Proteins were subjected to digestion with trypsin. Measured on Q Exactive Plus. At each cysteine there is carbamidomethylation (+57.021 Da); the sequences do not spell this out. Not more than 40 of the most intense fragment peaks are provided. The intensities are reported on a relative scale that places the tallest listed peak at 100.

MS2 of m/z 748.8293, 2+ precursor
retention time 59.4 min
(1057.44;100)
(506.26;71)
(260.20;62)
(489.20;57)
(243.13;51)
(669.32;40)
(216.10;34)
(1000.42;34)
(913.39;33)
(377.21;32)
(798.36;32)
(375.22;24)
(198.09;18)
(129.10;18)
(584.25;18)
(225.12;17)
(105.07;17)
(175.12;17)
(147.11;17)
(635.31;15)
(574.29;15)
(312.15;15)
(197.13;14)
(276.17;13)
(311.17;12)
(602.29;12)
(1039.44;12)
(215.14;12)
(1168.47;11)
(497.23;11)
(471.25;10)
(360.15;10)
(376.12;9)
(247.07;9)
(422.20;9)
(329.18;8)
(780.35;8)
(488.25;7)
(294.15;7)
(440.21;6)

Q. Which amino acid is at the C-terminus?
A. Arginine (R).

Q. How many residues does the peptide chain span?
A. Peptide length = 13 residues.

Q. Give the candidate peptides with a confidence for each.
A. (pyro)-QLSQGSDEYETTR
Confidence: 0.99

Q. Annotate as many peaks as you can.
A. y9 1057.44 | y4 506.26 | y5 669.32 | internal SQ 216.10 | y8 1000.42 | y7 913.39 | y3 377.21 | y6 798.36 | internal SQ-H2O 198.09 | y10-H2O++ 584.25 | b2 225.12 | y1 175.12 | b3 312.15 | a2 197.13 | y2 276.17 | y9-H2O 1039.44 | y10-NH3 1168.47 | b5 497.23 | b4-H2O 422.20 | internal LSQ 329.18 | y6-H2O 780.35 | y4-H2O 488.25 | b3-H2O 294.15 | b4 440.21

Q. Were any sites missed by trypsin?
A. No, none.

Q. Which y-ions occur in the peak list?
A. y1, y2, y3, y4, y5, y6, y7, y8 and y9.